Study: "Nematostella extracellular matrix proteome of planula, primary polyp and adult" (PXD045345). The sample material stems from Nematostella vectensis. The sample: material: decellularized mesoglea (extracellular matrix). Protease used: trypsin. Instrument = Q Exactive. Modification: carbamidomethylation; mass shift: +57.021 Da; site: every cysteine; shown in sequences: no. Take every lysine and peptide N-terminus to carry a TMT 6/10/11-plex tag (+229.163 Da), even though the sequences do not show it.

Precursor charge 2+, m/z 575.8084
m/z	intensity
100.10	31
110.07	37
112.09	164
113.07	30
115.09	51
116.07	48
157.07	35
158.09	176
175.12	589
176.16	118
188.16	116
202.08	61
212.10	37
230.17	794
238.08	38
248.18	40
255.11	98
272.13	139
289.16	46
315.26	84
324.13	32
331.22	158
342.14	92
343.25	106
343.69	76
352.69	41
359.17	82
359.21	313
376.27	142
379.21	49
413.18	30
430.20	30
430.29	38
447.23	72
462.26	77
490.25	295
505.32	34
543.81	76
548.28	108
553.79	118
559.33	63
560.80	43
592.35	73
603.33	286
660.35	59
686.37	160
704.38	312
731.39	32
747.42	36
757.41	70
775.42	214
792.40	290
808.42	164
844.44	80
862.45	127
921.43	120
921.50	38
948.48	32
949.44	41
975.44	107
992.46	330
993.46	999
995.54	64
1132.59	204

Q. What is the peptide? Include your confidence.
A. EMLTASNR 0.99

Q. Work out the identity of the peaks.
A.
y1 175.12
y2 289.16
y4 447.23
y5 548.28
y7 792.40
b1 359.21
b2 490.25
b3 603.33
b4 704.38
b5 775.42
b6 862.45
y1-NH3 158.09
y2-NH3 272.13
y3-NH3 359.17
y4-NH3 430.20
b4-H2O 686.37
b5-H2O 757.41
b6-H2O 844.44
a1 331.22
a2 462.26
internal-SN 202.08
imm(R-NH3) 112.09
cleaved tag 230.17

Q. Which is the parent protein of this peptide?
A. VPS37 C-terminal domain-containing protein (NEMVEDRAFT_v1g233669, A7SWG3), residues 61 to 68.

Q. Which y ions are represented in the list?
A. y1, y2, y4, y5 and y7.